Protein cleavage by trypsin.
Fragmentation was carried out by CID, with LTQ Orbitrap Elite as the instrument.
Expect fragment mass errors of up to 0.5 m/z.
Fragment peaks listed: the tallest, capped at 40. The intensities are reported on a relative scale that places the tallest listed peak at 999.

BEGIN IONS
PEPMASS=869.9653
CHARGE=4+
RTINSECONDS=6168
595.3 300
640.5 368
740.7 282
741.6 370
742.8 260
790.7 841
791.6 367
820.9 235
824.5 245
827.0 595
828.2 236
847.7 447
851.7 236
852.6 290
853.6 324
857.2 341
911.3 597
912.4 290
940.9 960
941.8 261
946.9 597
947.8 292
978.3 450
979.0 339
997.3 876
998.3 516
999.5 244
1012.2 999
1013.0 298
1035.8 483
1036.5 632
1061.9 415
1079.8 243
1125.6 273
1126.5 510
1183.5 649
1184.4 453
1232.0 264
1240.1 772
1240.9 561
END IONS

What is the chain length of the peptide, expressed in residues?
31 residues.

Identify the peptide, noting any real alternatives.
LGAMATINQVIDQETAQLVAEEMGHK[+42.0106]VILRR (near certain)

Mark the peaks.
* 790.7 = y13++
* 827.0 = y21+++
* 911.3 = y15++
* 946.9 = y16++
* 978.3 = y25+++
* 997.3 = y17++
* 999.5 = b10+
* 1012.2 = y26+++ or b28+++
* 1035.8 = y27+++
* 1061.9 = y18++
* 1125.6 = y19++
* 1183.5 = y20++
* 1240.1 = y21++

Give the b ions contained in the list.
b10.

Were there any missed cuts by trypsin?
1, located after R30.